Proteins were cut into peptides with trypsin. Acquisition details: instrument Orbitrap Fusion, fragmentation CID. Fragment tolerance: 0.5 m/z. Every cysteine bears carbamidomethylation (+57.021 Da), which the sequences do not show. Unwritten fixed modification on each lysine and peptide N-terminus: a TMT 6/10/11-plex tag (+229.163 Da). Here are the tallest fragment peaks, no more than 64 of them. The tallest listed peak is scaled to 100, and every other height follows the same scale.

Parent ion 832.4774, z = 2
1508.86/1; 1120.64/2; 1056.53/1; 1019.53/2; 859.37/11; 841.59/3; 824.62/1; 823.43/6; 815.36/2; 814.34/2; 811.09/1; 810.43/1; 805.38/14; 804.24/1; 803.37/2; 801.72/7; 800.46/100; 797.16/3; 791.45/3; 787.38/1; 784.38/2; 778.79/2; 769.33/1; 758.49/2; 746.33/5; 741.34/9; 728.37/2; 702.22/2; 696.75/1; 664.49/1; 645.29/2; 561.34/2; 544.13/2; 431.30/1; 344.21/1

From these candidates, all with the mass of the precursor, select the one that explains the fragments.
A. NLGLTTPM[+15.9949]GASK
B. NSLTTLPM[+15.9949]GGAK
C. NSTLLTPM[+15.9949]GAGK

B, which is NSLTTLPM[+15.9949]GGAK. Match counts for b and y ions: 2 for A, 10 for B and 8 for C.

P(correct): 99%
Identified fragments:
y6 805.38
b6 859.37
parent-H2O++ 823.43
b5 746.33
b6-H2O 841.59
b4 645.29
y4 561.34
y9 1120.64
b5-H2O 728.37